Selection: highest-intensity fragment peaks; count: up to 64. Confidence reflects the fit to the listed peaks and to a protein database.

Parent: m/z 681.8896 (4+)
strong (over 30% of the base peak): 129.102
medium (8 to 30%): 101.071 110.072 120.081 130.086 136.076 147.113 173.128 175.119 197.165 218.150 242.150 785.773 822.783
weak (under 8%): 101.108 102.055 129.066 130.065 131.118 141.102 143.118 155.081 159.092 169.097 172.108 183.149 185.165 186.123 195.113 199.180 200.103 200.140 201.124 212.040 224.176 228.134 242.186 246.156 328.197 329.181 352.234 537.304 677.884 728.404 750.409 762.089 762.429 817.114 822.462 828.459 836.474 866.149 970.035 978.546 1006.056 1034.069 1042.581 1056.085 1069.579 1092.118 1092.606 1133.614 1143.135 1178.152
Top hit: KLQATVQELQKRLDRLEETVQAK (prob. 90%)
Formula: C117H206N36O38
Calculated mass: 2723.5294 Da
Precursor error: -0.0 ppm
Explained intensity: 57%
Bond coverage: 10 of 22
Source protein: Coronin-1A (CORO1A, P31146)
Organism: Homo sapiens
Observed mass: 2723.529 Da
Assignments:
mz,ion
101.071,immonium Q
101.108,a1+
102.055,immonium E
129.102,y1-H2O+
130.086,y1-NH3+
147.113,y1+
200.140,y2-H2O+
201.124,y2-NH3+
218.150,y2+
224.176,b2-H2O+
242.186,b2+
328.197,y3-H2O+
329.181,y3-NH3+
352.234,b3-H2O+
537.304,y9++
728.404,y18+++
762.089,y19+++
762.429,y19+++ M+1
785.773,y20+++
828.459,y21+++
836.474,b21+++
866.149,y22+++
970.035,y16-NH3++
978.546,y16++
1034.069,y17-NH3++
1042.581,y17++
1092.118,y18++
1133.614,y19-H2O++
1178.152,y20++

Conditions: Source organism: Homo sapiens. Sample conditions: material: peripheral blood mononuclear cells; treatment: inflammatory stimulation plus dexamethasone; extract: nuclear proteins; method: Q Exactive LC-MS/MS. Protein cleavage by trypsin. Acquired with HCD fragmentation.